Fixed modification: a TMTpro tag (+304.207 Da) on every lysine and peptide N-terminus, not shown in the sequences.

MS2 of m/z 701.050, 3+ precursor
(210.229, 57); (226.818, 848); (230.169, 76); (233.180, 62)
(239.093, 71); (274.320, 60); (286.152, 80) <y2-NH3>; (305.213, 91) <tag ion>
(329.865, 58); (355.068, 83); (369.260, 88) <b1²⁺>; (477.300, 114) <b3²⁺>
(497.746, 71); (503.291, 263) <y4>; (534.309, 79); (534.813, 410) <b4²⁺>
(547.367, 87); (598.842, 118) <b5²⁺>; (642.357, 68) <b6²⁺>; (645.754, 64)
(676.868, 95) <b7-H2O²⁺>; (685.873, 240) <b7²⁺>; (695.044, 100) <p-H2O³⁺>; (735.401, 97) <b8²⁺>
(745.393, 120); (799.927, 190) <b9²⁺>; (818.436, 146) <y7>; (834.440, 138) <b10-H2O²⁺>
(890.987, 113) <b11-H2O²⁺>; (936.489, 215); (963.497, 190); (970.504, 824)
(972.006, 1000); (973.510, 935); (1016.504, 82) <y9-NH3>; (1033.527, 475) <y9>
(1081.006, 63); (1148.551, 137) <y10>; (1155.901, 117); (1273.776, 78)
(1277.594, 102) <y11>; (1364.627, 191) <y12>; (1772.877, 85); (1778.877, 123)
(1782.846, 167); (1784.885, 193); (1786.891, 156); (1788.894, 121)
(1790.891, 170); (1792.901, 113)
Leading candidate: KSEDQSSVESLQR
Posterior probability: 99%
Chemical formula: C75[13C]14H151N21[15N]4O32 | Monoisotopic mass: 2100.1308 Da | Intensity explained: 35% | Backbone bonds with an ion: 9 of 12 | From protein: histidine kinase (Bd2838, Q6MJE0) | Residues: 387-399 | Protein's organism: Bdellovibrio bacteriovorus | Stretches of unproven order: S10-R13

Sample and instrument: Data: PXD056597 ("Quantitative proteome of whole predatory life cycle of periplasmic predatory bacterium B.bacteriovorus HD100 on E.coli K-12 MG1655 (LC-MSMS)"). The sample material stems from Bdellovibrio bacteriovorus HD100. Recorded for this sample: strain: HD100 and K-12 MG1655; material: cell pellet; genotype: wild type; medium: Ca/HEPES buffer. The proteins had been digested by trypsin. Recorded on Orbitrap Fusion Lumos.